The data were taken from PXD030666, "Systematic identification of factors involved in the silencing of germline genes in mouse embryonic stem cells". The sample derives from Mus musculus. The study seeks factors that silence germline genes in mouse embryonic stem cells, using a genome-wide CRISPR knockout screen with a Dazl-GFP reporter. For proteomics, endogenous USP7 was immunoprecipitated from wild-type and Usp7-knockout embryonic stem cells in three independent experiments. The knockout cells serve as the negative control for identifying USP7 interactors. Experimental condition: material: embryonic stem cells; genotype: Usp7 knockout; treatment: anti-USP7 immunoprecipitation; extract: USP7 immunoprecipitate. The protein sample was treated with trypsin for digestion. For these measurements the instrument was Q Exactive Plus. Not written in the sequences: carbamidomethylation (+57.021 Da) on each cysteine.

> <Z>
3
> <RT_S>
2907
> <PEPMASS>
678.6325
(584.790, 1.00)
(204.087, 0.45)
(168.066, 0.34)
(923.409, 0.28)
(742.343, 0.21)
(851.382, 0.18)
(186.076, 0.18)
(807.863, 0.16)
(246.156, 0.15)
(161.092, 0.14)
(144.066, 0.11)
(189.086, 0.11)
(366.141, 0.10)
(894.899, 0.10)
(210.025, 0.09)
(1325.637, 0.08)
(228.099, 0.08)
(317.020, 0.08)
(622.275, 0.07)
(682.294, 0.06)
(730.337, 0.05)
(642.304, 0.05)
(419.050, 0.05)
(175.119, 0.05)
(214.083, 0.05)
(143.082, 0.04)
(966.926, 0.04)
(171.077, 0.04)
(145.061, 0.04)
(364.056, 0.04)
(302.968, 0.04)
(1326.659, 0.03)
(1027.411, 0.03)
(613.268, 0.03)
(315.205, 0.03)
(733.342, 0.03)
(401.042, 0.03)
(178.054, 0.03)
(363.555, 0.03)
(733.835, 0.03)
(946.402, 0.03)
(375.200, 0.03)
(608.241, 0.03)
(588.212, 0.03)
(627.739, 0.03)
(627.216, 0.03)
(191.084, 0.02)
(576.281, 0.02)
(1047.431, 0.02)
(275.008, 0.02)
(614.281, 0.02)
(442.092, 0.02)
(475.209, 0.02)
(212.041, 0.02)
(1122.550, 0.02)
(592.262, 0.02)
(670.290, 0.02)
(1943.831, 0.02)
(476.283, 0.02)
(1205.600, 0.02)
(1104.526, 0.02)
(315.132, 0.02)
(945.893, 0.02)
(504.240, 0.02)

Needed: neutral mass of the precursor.
From (m/z − 1.00728) × 3 we get 2032.876 Da.

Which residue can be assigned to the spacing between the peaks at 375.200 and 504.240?
The spacing comes out at 129.040. That corresponds to glutamate (E), residue mass 129.043.

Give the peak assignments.
175.119: y1 +R | 246.156: y2 +A | 375.200: y3 +E | 504.240: y4 +E | 730.337: y6 +PE | 584.790: y10^2+ | 642.304: y11^2+ +D | 742.343: y13^2+ +EA | 807.863: y14^2+ +M | 851.382: y15^2+ +S | 894.899: y16^2+ +S | 923.409: y17^2+ +G | 966.926: y18^2+ +S | 189.086: b2 +TS | 576.281: y10-17^2+ | 733.342: y13-18^2+ | 733.835: y13-17^2+ | 171.077: b2-18 | 228.099: b3-18 | 315.132: b4-18 | 161.092: a2 | 145.061: internal SG

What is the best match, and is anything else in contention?
1) TSGSSMEADPNARPEEEAR, probability 99%